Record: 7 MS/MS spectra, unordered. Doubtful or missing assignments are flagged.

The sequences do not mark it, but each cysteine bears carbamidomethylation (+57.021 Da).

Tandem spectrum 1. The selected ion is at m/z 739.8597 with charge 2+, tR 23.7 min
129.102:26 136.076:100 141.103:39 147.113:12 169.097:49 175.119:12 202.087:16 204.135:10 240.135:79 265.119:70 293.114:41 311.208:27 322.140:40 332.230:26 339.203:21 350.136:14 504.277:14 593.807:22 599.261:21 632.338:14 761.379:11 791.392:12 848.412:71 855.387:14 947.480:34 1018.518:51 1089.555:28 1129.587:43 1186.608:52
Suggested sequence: YEPAAVSEQGDKKG (0.99)
Peaks accounted for: 136.076 = immonium Y, 240.135 = int PAA, 848.412 = y8, 265.119 = a2, 1186.608 = y12, 1018.518 = y10, 169.097 = int PA, 293.114 = b2, 141.103 = int PA-CO, 947.480 = y9, 1089.555 = y11, 332.230 = y3, 593.807 = y12(2+), 339.203 = int PAAV, 632.338 = y6, 504.277 = y5, 761.379 = y7, 204.135 = y2

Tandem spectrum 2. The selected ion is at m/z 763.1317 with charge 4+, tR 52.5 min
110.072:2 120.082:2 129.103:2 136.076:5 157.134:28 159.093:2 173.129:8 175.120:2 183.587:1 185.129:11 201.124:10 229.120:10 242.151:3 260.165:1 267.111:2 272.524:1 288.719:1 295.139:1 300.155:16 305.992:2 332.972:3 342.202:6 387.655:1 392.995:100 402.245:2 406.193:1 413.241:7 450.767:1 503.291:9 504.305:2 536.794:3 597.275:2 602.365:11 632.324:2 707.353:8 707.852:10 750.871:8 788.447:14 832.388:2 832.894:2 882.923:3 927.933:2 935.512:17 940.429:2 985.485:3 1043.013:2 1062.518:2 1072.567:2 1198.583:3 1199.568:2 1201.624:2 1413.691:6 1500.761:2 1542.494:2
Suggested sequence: [Carbamyl]-LALDLLSWSKDTYSPDEHFWVTLNR (0.65) or LALDLLSWSK[Carbamyl]DTYSPDEHFWVTLNR (0.30)
Peaks accounted for, taking the likeliest candidate: 935.512 = y7, 300.155 = int ALD, 788.447 = y6, 602.365 = y5, 707.852 = y11(2+)+i, 503.291 = y4, 707.353 = y11(2+), 750.871 = y12(2+), 413.241 = int ALDL, 342.202 = int LDL, 1413.691 = y11, 136.076 = immonium Y, 882.923 = y14(2+), 536.794 = y8(2+), 120.082 = immonium F, 1072.567 = y8, 110.072 = immonium H, 940.429 = y15(2+), 129.103 = a1, 1201.624 = y9, 402.245 = y3, 832.894 = y13(2+)+i, 159.093 = immonium W, 175.120 = y1, 832.388 = y13(2+)

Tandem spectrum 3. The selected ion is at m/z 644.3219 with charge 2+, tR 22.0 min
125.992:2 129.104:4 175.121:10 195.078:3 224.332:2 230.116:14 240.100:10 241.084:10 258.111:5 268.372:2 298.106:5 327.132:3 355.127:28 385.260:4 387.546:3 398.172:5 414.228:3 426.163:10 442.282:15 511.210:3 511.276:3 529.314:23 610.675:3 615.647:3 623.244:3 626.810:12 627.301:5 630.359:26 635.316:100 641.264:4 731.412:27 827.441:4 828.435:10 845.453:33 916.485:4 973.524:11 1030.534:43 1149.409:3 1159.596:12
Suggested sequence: QEGGANTTSGPIR (0.99)
Peaks accounted for: 635.316 = parent-H2O(2+), 1030.534 = y11, 845.453 = y8, 355.127 = b4-NH3, 731.412 = y7, 630.359 = y6, 529.314 = y5, 442.282 = y4, 230.116 = a2, 973.524 = y10, 828.435 = y8-NH3, 241.084 = b2-NH3, 240.100 = b2-H2O, 175.121 = y1, 426.163 = b5-NH3, 298.106 = b3-NH3, 258.111 = b2, 827.441 = y8-H2O, 641.264 = b7-NH3, 916.485 = y9, 385.260 = y3, 414.228 = y8-H2O(2+)

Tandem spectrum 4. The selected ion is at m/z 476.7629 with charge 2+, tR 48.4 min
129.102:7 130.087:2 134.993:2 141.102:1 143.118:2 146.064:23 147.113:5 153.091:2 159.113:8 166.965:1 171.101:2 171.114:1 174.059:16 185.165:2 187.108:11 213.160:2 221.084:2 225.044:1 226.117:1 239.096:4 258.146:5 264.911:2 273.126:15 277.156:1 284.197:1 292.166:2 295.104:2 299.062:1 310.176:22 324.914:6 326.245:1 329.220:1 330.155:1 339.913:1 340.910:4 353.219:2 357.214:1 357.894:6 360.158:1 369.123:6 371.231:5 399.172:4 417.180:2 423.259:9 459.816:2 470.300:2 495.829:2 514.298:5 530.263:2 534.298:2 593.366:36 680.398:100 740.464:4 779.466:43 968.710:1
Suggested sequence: [Acetyl]-MVSGLIYK (0.99)
Peaks accounted for: 680.398 = y6, 779.466 = y7, 593.366 = y5, 146.064 = a1, 310.176 = y2, 174.059 = b1, 273.126 = b2, 187.108 = int VS, 423.259 = y3, 159.113 = int VS-CO, 129.102 = y1-H2O, 147.113 = y1, 371.231 = int SGLI, 258.146 = int SGL, 399.172 = b4-H2O, 530.263 = b5, 292.166 = y2-H2O, 417.180 = b4, 130.087 = y1-NH3, 143.118 = int GL-CO, 360.158 = b3, 357.214 = int VSGL, 284.197 = int GLI, 171.114 = int GL, 277.156 = int IY

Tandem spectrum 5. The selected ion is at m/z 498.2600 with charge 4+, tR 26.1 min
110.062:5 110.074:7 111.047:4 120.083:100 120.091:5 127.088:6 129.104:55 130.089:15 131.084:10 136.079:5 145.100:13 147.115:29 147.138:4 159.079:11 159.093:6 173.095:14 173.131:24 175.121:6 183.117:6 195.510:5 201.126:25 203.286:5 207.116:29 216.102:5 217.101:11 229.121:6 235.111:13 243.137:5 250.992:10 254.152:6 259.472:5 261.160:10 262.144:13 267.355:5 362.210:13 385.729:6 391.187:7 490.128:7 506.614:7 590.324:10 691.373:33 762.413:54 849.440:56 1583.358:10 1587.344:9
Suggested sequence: KLEESHNRFSATEVTNK (0.90)
Peaks accounted for: 120.083 = immonium F, 849.440 = y8, 129.104 = y1-H2O, 762.413 = y7, 691.373 = y6, 207.116 = int FS-CO, 147.115 = y1, 201.126 = int VT, 173.131 = int VT-CO, 130.089 = y1-NH3, 173.095 = y3-NH3(2+), 362.210 = y3, 235.111 = int FS, 217.101 = int FS-H2O, 159.079 = int SA, 261.160 = y2, 131.084 = y2(2+), 590.324 = y5, 110.074 = immonium H, 229.121 = int EV, 183.117 = int VT-H2O, 216.102 = int TN, 243.137 = int LE

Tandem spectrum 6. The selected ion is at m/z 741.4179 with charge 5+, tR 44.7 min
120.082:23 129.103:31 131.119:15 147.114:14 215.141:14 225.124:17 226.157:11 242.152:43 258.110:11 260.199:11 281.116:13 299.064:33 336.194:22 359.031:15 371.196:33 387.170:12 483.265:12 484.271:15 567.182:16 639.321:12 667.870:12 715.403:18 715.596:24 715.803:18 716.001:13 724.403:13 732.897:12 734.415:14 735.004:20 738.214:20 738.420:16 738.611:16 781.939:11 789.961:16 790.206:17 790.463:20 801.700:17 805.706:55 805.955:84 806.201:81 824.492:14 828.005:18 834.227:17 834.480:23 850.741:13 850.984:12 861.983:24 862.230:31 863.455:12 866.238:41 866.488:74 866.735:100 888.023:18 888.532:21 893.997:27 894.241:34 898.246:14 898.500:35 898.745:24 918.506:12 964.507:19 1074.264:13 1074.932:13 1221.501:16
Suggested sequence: IQEIPKAKEFM[Oxidation]ANFHKTLILGKGKTLTNEASTK (0.90)
Peaks accounted for: 242.152 = b2, 371.196 = b3, 129.103 = y1-H2O, 120.082 = immonium F, 888.532 = y17(2+)+i, 964.507 = y9, 715.403 = y14-H2O(2+), 888.023 = y17(2+), 225.124 = b2-NH3, 147.114 = y1, 667.870 = y13(2+), 863.455 = y8

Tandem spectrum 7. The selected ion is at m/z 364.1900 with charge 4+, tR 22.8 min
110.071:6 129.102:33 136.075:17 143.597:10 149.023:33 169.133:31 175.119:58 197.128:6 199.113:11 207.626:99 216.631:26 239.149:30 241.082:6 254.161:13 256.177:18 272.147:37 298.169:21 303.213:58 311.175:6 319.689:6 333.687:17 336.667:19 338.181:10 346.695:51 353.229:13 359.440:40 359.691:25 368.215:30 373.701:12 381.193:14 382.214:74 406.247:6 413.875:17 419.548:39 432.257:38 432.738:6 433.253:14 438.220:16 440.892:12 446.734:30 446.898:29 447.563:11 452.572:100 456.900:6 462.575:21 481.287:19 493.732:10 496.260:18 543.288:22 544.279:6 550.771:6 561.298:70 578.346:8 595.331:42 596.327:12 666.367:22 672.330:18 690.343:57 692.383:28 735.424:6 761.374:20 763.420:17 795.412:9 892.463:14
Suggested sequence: PVRPQNAEEEKR picked at isotope +1 (0.90)
Peaks accounted for: 452.572 = y11(3+), 207.626 = y3-H2O(2+), 382.214 = b7(2+), 561.298 = y4, 303.213 = y2, 175.119 = y1, 690.343 = y5, 346.695 = b6(2+), 359.440 = parent-H2O(4+), 419.548 = y10(3+), 432.257 = y3, 272.147 = y4-H2O(2+), 169.133 = a2, 446.734 = b8(2+), 692.383 = b6, 216.631 = y3(2+), 359.691 = parent-NH3(4+), 543.288 = y4-H2O, 761.374 = y6, 336.667 = y5-H2O(2+), 481.287 = int VRPQ, 496.260 = int RPQN, 672.330 = y5-H2O, 256.177 = int VR, 763.420 = b7, 381.193 = y6(2+), 433.253 = b4-NH3, 892.463 = b8, 254.161 = int RP, 353.229 = b3, 373.701 = b7-NH3(2+), 493.732 = y8-NH3(2+), 143.597 = y2-NH3(2+), 338.181 = b6-NH3(2+), 578.346 = b5, 550.771 = y9(2+), 735.424 = a7, 197.128 = b2

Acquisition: The biological material was derived from Homo sapiens. Fragmented using HCD.